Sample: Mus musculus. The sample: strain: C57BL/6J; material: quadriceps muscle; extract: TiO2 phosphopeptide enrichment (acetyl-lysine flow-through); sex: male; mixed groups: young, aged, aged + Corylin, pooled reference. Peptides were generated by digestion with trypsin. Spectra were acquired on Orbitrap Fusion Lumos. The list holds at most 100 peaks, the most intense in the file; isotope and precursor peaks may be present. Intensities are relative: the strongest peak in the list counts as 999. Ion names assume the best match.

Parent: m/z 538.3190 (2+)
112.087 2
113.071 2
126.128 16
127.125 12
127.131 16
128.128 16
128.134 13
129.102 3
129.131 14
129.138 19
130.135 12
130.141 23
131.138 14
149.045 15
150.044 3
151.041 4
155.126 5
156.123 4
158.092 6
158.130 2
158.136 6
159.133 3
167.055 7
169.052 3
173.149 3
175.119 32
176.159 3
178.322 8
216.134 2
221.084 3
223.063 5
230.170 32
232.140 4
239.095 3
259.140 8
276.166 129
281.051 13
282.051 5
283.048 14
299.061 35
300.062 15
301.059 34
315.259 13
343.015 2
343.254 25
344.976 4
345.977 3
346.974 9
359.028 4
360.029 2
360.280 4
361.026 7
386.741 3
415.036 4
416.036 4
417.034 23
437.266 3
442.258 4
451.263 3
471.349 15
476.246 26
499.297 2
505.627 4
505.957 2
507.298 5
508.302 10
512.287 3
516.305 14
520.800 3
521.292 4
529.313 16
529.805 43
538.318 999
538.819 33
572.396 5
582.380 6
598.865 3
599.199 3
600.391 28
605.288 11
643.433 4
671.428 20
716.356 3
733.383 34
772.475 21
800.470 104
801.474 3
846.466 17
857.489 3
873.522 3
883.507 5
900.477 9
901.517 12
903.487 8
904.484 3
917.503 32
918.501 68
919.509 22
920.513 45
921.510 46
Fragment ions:
175.119 y1
276.166 y2
476.246 y4
605.288 y5
471.349 b2
600.391 b3
671.428 b4
800.470 b5
901.517 b6
451.263 b6^2+
158.092 y1-NH3
259.140 y2-NH3
582.380 b3-H2O
883.507 b6-H2O
442.258 b6-H2O^2+
572.396 a3
643.433 a4
772.475 a5
873.522 a6
529.313 parent-H2O^2+
529.805 parent-NH3^2+
538.318 parent^2+
112.087 imm R-NH3
230.170 whole tag
126.128 reporter ion
127.125 reporter ion
127.131 reporter ion
128.128 reporter ion
128.134 reporter ion
129.131 reporter ion
129.138 reporter ion
130.135 reporter ion
130.141 reporter ion
131.138 reporter ion
538.819 parent^2+ 13C
801.474 b5 13C
Candidate: LK[TMT6plex]EAETR
Posterior probability: 75%
Other candidates: none of these, 25%
Precursor neutral mass: 1074.623 Da